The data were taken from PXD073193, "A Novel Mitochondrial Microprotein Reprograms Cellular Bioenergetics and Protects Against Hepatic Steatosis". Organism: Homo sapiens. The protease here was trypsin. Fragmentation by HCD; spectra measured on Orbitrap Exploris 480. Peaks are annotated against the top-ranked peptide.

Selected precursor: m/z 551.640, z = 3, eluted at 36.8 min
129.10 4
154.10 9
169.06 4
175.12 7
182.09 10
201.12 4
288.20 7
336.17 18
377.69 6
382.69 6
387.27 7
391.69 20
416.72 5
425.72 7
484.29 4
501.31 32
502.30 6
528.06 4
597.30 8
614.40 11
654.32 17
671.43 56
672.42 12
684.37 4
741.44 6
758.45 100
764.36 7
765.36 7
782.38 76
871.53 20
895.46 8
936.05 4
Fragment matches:
m/z 758.45: y7
m/z 782.38: b8
m/z 671.43: y6
m/z 501.31: y4
m/z 871.53: y8
m/z 391.69: b8++
m/z 654.32: b7
m/z 614.40: y5
m/z 182.09: b2-H2O
m/z 895.46: b9
m/z 597.30: b6
m/z 765.36: b8-NH3
m/z 764.36: b8-H2O
m/z 387.27: y3
m/z 288.20: y2
m/z 175.12: y1
m/z 382.69: b8-H2O++
m/z 201.12: int(IS)
m/z 484.29: y4-NH3
Shortlist:
#1 QATKD(-18.01)AGQISGLNVLR (confidence 50%)
#2 QAT(-18.01)KDAGQISGLNVLR (confidence 35%)
#3 something unlisted (confidence 15%)
Same sequence; the site is what is uncertain.
From protein: Stress-70 protein, mitochondrial (HSPA9, P38646); Protein positions: 203-218; Protein's organism: Homo sapiens; Measured neutral mass: 1651.898 Da